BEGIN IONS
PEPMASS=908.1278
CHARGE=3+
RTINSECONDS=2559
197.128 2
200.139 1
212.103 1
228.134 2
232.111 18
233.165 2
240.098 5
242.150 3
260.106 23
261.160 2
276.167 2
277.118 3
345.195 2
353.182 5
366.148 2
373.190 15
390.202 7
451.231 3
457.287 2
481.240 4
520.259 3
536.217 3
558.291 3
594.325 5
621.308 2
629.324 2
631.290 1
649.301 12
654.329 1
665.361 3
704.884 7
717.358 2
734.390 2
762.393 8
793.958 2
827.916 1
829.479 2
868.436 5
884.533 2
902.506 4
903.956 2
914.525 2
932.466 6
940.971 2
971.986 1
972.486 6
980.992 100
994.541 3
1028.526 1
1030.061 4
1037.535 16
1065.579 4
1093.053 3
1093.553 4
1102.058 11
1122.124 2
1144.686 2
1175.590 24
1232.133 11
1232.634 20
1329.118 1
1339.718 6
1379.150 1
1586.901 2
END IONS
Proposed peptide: C(+57.02)VIFEIPGAPDDEAVRIFLEFER (highly likely)
Formula: C124H188N30O37S
Bond coverage: 10 of 22
Protein: Splicing factor 45 (RBM17, Q96I25)
Protein positions: 339-361
Taxon: Homo sapiens
Precursor neutral mass: 2721.362 Da
Residues the ladder does not order: C1-V2, P10-D12, E13-E20, F21-R23
Annotation: {"232.111": "a2", "233.165": "int IF-CO", "260.106": "b2", "261.160": "int IF", "277.118": "int FE", "345.195": "a3", "373.190": "b3", "390.202": "int IFE", "451.231": "y3", "520.259": "b4", "621.308": "a5", "631.290": "b5-H2O", "649.301": "b5", "704.884": "y11++", "734.390": "a6", "762.393": "b6", "868.436": "y14++", "903.956": "y15++", "932.466": "y16++", "971.986": "y17-H2O++", "972.486": "y17-NH3++", "980.992": "y17++", "1028.526": "y18-H2O++", "1037.535": "y18++", "1093.053": "y19-H2O++", "1093.553": "y19-H2O++ M+1", "1102.058": "y19++", "1175.590": "y20++", "1232.133": "y21++", "1232.634": "y21++ M+1"}

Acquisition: The sample material stems from Homo sapiens. Conditions of this sample: strain: HEK293T; material: cells; treatment: control immunoprecipitation. Proteolysis was carried out with trypsin. Fragmentation: HCD.